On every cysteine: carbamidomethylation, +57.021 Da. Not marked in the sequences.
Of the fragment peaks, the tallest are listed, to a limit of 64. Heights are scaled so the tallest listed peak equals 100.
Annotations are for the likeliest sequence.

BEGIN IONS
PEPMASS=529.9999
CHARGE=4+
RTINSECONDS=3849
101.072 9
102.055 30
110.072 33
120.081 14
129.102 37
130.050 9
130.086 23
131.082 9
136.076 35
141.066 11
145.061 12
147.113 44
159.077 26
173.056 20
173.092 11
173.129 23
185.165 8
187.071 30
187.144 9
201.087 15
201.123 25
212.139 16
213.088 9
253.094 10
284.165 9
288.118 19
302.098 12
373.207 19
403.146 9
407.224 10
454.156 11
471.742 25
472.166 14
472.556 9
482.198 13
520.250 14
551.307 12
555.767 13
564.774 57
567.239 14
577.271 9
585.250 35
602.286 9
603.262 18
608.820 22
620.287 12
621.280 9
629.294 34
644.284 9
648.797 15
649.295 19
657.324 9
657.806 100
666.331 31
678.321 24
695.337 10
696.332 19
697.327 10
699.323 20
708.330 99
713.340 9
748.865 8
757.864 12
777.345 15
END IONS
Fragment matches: 147.113 is y1 | 407.224 is y8^2 | 471.742 is y9^2 | 564.774 is y11^2 | 629.294 is y12^2 | 657.806 is y13^2 | 708.330 is y14^2 | 472.556 is y14^3 | 757.864 is y15^2 | 173.056 is b2 | 302.098 is b3 | 403.146 is b4 | 603.262 is b6 | 129.102 is y1-18 | 130.086 is y1-17 | 520.250 is y10-18^2 | 555.767 is y11-18^2 | 620.287 is y12-18^2 | 648.797 is y13-18^2 | 649.295 is y13-17^2 | 699.323 is y14-18^2 | 748.865 is y15-18^2 | 472.166 is b5-18 | 585.250 is b6-18 | 145.061 is a2 | 131.082 is internal-TG-28 | 141.066 is internal-TG-18 | 159.077 is internal-TG | 173.092 is internal-EA-28 | 173.129 is internal-SL-28 | 187.071 is internal-GE | 201.087 is internal-EA | 201.123 is internal-SL | 288.118 is internal-GET | 102.055 is Imm-E | 110.072 is Imm-H
Peptide call: DGETSLVTGEADEGRAGTSHK (almost certain)
Modifications: none | Calculated mass: 2115.9669 Da | Mass error: +1.7 ppm | Cleavages seen: 11 of 20 | Organism: Homo sapiens | Observed mass: 2115.970 Da | Stretches of unproven order: D1-G2, S5-L6, A11-D12, G14-H20

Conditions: The biological source of the sample is Homo sapiens. Recorded for this sample: material: colorectal tissue, microdissected cells (FFPE); clinical group: adenoma. Proteolysis was carried out with trypsin. Fragmented by HCD.